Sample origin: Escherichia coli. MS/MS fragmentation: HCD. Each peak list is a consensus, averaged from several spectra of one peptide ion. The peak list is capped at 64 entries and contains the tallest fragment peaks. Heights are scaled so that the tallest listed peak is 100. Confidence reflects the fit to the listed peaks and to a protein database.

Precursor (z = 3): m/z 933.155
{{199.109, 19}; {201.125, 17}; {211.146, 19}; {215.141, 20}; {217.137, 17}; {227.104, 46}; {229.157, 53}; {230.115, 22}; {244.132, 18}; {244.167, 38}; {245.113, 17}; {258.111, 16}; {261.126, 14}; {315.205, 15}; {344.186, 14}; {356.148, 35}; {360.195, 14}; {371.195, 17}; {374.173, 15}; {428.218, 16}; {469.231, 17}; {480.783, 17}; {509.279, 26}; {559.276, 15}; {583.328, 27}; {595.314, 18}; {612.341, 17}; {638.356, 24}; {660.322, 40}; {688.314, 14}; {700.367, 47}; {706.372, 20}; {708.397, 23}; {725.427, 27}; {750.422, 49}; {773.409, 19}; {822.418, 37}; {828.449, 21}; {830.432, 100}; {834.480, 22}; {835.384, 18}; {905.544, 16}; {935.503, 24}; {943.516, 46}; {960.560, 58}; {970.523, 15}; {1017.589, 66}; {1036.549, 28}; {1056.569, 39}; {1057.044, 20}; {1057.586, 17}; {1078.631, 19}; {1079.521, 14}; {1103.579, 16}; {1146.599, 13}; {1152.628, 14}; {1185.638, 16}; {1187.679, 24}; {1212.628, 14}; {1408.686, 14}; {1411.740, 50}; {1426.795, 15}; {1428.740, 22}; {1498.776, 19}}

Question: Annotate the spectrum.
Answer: y2 = 244.167 | y3 = 315.205 | y5 = 559.276 | y6 = 660.322 | y7 = 773.409 | y8 = 830.432 | y9 = 943.516 | y11 = 1185.638 | y13 = 1411.740 | y13^2 = 706.372 | y14 = 1498.776 | b2 = 258.111 | b3 = 371.195 | b5 = 612.341 | b6 = 725.427 | b11 = 1152.628 | b5-NH3 = 595.314 | b6-NH3 = 708.397 | a2 = 230.115 | int ITE = 344.186 | int PEE = 356.148 | int PEEL = 469.231

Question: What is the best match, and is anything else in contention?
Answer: QELLQLIAGEGFSPEELLGITEDAPK
How sure: 0.99

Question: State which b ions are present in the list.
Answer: b2, b3, b5, b6 and b11.

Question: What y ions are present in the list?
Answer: y2, y3, y5, y6, y7, y8, y9, y11, y13 and y14.

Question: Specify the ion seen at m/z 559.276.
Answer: For m/z 559.276, the assignment is y5: the last 5 residues (EDAPK), charge 1+.

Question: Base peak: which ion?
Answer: The peak at m/z 830.432 is y8: the last 8 residues (GITEDAPK), charge 1+.